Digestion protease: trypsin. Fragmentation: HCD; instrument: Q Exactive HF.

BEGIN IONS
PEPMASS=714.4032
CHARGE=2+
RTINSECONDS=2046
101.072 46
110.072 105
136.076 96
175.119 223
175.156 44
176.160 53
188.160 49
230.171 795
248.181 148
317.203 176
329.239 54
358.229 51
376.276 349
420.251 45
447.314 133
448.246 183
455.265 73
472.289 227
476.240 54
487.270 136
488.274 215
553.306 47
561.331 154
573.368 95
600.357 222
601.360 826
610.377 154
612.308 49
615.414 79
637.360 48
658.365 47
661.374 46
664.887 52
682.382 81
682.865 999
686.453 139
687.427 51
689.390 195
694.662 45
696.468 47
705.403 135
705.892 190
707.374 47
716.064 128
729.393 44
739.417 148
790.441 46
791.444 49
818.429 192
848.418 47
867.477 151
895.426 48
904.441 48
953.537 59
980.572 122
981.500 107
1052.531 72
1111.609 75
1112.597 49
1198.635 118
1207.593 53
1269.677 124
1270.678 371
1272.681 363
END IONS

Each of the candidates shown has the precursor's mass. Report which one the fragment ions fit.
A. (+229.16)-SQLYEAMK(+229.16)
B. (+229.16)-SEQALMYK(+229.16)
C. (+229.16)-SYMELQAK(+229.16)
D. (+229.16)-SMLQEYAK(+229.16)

Choice D ((+229.16)-SMLQEYAK(+229.16)).

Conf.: near certain
Identified fragments: 101.072 imm Q | 136.076 imm Y | 230.171 cleaved tag | 317.203 b1 | 376.276 y1 | 420.251 a2 | 447.314 y2 | 448.246 b2 | 561.331 b3 | 610.377 y3 | 689.390 b4 | 705.403 parent-H2O(2+) | 705.892 parent-NH3(2+) | 739.417 y4 | 790.441 a5 | 818.429 b5 | 867.477 y5 | 980.572 y6 | 981.500 b6 | 1052.531 b7 | 1111.609 y7